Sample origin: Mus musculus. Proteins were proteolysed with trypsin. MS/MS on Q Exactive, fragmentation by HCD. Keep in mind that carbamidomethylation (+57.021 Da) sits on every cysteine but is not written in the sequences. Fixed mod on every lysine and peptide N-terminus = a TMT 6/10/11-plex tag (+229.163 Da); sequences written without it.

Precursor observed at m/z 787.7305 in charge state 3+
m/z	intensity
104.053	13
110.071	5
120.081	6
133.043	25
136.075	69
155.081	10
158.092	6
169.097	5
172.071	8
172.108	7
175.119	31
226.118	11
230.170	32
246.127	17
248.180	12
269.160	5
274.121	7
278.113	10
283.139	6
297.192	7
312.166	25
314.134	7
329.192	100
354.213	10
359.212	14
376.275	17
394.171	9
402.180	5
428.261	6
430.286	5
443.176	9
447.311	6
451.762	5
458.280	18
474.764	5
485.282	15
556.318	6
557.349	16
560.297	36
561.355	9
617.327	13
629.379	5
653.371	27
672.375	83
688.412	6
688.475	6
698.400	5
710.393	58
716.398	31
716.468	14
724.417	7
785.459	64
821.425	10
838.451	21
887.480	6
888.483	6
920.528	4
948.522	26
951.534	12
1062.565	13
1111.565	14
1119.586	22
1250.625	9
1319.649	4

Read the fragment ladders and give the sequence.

Precursor m/z 787.7305 at 3+ works out to 2360.170 Da neutral mass.

y ladder as read from the C-terminus, with water plus a proton (19.018) as the base:
y1 175.119: +156.101 = R
y3 329.192: +154.073 = a gap that may be G + P (this step gives no order)
y4 428.261: +99.069 = V
y5 485.282: +57.021 = G
y6 556.318: +71.036 = A
y7 653.371: +97.053 = P
y8 710.393: +57.022 = G
y9 838.451: +128.058 = Q
y10 951.534: +113.083 = L/I
y11 1111.565: +160.031 = C(+57.02)
Delta mass, final y ion to intact peptide (MH+): 1249.61 = residues left unassigned

b ladder, starting at 1.007 for a proton, read from the N-terminus:
b1 359.212: +358.205 = E with the terminal +229.16
b2 458.280: +99.068 = V
b3 557.349: +99.069 = V
b4 672.375: +115.026 = D
b5 785.459: +113.084 = L/I
b6 948.522: +163.063 = Y
b7 1062.565: +114.043 = N
b8 1119.586: +57.021 = G
b9 1250.625: +131.039 = M

Putting the steps together: EVVDLYNGMCLQGPAGV[gap 154.073]R. This is not a full sequence. Read L as L or I.

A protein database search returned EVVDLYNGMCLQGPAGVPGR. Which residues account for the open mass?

154.073: PG, 154.074 by calculation
Peptide mass: 2360.182 Da (calculated).

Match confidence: 0.99
What each peak is: y1 = 175.119; y3 = 329.192; y4 = 428.261; y5 = 485.282; y6 = 556.318; y7 = 653.371; y8 = 710.393; y9 = 838.451; y10 = 951.534; y11 = 1111.565; b1 = 359.212; b2 = 458.280; b3 = 557.349; b4 = 672.375; b5 = 785.459; b6 = 948.522; b7 = 1062.565; b8 = 1119.586; b9 = 1250.625; y1-NH3 = 158.092; y3-NH3 = 312.166; y9-NH3 = 821.425; a2 = 430.286; a6 = 920.528; internal GP = 155.081; internal PA = 169.097; internal NG = 172.071; internal GPA = 226.118; internal CL-CO = 246.127; internal CL = 274.121; internal YN = 278.113; internal QGP = 283.139; internal CLQ = 402.180; Imm-M = 104.053; Imm-C(cam) = 133.043; Imm-Y = 136.075; whole tag = 230.170
Apparently also in the isolation window: CNLVPTDEITVYYNAK, charge 3, m/z 786.75; its peaks: y1 = 376.275; y2 = 447.311; y3 = 561.355; b3 = 617.327; b4 = 716.398; y4 = 724.417; y5 = 887.480